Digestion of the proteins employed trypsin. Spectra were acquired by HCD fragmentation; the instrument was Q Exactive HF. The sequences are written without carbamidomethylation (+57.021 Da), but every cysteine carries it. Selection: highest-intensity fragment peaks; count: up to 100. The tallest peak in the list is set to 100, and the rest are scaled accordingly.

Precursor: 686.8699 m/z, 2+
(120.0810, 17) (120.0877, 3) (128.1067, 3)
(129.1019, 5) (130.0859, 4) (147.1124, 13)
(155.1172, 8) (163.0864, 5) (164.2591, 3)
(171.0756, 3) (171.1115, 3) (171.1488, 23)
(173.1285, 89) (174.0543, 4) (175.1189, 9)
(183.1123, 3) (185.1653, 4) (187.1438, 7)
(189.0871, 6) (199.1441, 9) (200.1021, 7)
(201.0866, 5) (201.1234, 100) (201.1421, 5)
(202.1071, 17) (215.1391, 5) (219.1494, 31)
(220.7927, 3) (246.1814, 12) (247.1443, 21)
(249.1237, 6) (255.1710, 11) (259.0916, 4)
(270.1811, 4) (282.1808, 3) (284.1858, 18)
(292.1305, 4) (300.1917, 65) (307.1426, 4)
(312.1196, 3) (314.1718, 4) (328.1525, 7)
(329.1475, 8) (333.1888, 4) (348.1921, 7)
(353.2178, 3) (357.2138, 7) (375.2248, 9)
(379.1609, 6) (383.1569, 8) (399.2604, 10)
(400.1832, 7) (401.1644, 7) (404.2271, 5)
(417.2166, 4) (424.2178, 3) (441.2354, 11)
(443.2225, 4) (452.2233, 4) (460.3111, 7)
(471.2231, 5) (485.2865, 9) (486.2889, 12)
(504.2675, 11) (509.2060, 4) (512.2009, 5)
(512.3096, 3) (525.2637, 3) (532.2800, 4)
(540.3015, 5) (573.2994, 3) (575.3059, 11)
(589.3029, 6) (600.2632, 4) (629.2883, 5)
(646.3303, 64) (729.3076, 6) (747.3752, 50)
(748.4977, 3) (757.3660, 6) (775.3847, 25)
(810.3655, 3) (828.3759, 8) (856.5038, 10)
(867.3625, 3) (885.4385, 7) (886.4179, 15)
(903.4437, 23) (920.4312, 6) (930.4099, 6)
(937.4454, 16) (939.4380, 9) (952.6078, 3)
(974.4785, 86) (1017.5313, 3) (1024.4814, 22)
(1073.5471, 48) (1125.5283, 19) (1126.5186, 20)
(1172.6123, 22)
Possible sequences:
* SIVVAQEAAEEVK | confident, 99%
Calculated mass: 1371.7246 Da; Precursor mass error: +0.5 ppm; Intensity explained: 53%; Cleavages seen: 10 of 12; Precursor neutral mass: 1371.725 Da; Residues whose order the peaks leave open: S1-I2, E7-A8
Ions assigned:
147.1124,y1
246.1814,y2
375.2248,y3
504.2675,y4
575.3059,y5
775.3847,y7
903.4437,y8
452.2233,y8^2
974.4785,y9
1073.5471,y10
1172.6123,y11
201.1234,b2
300.1917,b3
399.2604,b4
129.1019,y1-H2O
130.0859,y1-NH3
357.2138,y3-H2O
757.3660,y7-H2O
885.4385,y8-H2O
886.4179,y8-NH3
443.2225,y8-H2O^2
183.1123,b2-H2O
282.1808,b3-H2O
173.1285,a2
171.1115,int(VA)
171.1488,int(VV-CO)
199.1441,int(VV)
200.1021,int(AQ)
201.0866,int(EA)
259.0916,int(EE)
270.1811,int(VVA)
329.1475,int(AQE)
400.1832,int(AQEA)
401.1644,int(EAAE)